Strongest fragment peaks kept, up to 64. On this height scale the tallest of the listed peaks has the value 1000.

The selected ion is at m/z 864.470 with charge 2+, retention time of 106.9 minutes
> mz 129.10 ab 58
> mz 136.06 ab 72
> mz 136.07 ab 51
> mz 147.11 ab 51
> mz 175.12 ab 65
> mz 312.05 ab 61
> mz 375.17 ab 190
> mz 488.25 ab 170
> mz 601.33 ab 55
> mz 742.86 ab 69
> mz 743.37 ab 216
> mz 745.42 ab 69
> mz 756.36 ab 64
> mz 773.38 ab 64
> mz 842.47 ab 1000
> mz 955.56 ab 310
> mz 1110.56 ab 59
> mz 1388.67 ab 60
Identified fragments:
147.11 y(1) +K
745.42 y(8)
842.47 y(9) +P
955.56 y(10) +L
773.38 b(7)
129.10 y(1)-H2O
756.36 b(7)-NH3
375.17 int PYN
488.25 int PYNI
601.33 int PYNIL
136.07 Imm-Y
Peptide candidates:
* GLDPYNILPPKGASGTK [highly likely]
Modifications: none
Formula: C78H126N20O24
Explained intensity: 78%
Bond coverage: 4 of 16
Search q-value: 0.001
Order not fixed by the main ion series: G1-I7, P10-T16

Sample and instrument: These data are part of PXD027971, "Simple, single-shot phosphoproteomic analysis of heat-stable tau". Species in the dataset: Macaca mulatta and Rattus norvegicus. Recorded for this sample: material: dorsolateral prefrontal cortex; time: 28.6 years of age; age group: aged; extract: heat-stable fraction, total lysate (unenriched). Protease used: trypsin. Acquired on Q Exactive.